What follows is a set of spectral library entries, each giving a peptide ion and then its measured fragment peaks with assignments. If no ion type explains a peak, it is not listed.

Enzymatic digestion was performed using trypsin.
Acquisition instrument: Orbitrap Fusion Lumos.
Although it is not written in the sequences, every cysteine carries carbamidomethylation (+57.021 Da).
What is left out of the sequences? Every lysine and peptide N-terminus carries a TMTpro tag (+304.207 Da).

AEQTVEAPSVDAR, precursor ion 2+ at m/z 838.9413
175.119 <99>(y1) 229.130 <30>(y2-NH3) 246.156 <999>(y2) 305.214 <65>(tag ion)
344.157 <36>(y3-NH3) 348.256 <61>(a1) 361.183 <39>(y3) 376.251 <209>(b1)
399.187 <66>(int. PSVD) 470.224 <25>(int. PSVDA) 477.300 <31>(a2) 505.293 <157>(b2)
605.355 <35>(a3) 627.310 <66>(y6-NH3) 633.352 <162>(b3) 644.336 <188>(y6)
698.345 <30>(y7-NH3) 706.404 <20>(a4) 715.373 <384>(y7) 734.400 <205>(b4)
805.475 <33>(a5) 815.458 <55>(b5-H2O) 829.936 <153>(parent-H2O++) 833.468 <164>(b5)
844.415 <115>(y8) 934.516 <28>(a6) 943.483 <110>(y9) 962.510 <335>(b6)
1015.537 <18>(b7-H2O) 1033.548 <323>(b7) 1044.531 <138>(y10) 1154.578 <20>(y11-H2O)
1155.559 <47>(y11-NH3) 1172.589 <166>(y11) 1217.630 <25>(b9) 1283.619 <22>(y12-H2O)
1301.632 <176>(y12) 1431.727 <159>(b11)
Probability correct: 99%